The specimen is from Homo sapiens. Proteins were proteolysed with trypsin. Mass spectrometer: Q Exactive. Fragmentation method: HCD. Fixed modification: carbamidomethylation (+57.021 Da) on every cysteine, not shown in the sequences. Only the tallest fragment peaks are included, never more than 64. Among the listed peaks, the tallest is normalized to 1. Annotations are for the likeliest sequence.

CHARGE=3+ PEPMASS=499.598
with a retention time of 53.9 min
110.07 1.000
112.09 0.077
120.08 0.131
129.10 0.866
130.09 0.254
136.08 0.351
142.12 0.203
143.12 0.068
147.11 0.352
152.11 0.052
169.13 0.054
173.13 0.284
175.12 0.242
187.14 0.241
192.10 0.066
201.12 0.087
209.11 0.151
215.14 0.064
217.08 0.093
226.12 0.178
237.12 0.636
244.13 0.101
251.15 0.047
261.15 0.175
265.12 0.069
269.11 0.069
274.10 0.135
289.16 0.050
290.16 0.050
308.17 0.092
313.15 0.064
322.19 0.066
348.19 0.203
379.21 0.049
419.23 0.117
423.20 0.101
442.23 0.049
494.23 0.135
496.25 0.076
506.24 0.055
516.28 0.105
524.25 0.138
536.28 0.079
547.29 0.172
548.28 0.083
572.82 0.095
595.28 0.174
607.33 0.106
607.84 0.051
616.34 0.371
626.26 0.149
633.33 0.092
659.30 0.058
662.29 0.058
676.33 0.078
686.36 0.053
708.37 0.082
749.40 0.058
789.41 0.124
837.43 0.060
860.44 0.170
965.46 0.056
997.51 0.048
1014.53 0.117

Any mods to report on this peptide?
No modification to report.

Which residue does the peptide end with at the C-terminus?
That is lysine (K).

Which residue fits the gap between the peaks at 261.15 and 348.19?
Here the gap is 87.04, a match for serine (S) with its residue mass of 87.03.

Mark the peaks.
| m/z | ion |
|---|---|
| 147.11 | y1 |
| 261.15 | y2 |
| 348.19 | y3 |
| 419.23 | y4 |
| 548.28 | y5 |
| 676.33 | y6 |
| 789.41 | y7 |
| 860.44 | y8 |
| 997.51 | y9 |
| 215.14 | b2 |
| 708.37 | b7 |
| 129.10 | y1-18 |
| 130.09 | y1-17 |
| 244.13 | y2-17 |
| 659.30 | y6-17 |
| 547.29 | y10-17^2 |
| 187.14 | a2 |
| 274.10 | int(TDG) |
| 308.17 | int(GLH) |
| 322.19 | int(LHA) |
| 379.21 | int(GLHA) |
| 423.20 | int(DGLH) |
| 110.07 | imm H |

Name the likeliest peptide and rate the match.
ITDGLHALQEASNK, probability 0.99

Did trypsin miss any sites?
It has none.